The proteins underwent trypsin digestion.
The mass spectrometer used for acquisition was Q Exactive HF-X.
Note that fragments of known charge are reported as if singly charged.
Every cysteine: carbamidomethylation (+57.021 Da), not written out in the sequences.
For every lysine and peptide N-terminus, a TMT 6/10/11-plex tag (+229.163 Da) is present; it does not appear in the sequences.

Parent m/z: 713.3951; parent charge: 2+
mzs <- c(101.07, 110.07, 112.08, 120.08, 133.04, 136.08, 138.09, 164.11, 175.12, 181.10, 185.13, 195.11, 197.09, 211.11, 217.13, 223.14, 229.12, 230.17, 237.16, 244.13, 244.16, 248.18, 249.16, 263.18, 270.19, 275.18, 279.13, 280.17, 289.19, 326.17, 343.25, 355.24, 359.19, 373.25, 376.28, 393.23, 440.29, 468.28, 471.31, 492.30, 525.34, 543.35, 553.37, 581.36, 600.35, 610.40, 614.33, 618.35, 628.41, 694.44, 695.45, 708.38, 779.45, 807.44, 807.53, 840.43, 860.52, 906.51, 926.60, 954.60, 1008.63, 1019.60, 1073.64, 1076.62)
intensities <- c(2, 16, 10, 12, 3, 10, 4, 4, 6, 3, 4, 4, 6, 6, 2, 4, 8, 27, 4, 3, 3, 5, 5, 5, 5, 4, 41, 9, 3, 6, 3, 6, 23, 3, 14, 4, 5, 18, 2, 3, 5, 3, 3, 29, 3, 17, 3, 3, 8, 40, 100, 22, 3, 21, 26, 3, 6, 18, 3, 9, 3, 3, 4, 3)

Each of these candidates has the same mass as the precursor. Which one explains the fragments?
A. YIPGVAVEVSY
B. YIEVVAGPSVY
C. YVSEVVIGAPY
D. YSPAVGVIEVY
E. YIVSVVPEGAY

The answer is YVSEVVIGAPY, option C.

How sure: very high, 99%
Interpreted peaks: y2 = 279.13, cleaved tag = 230.17, b4 = 708.38, b5 = 807.44, b6 = 906.51, imm Y = 136.08, b1 = 393.23, b8 = 1076.62, a5 = 779.45, b7 = 1019.60, b2 = 492.30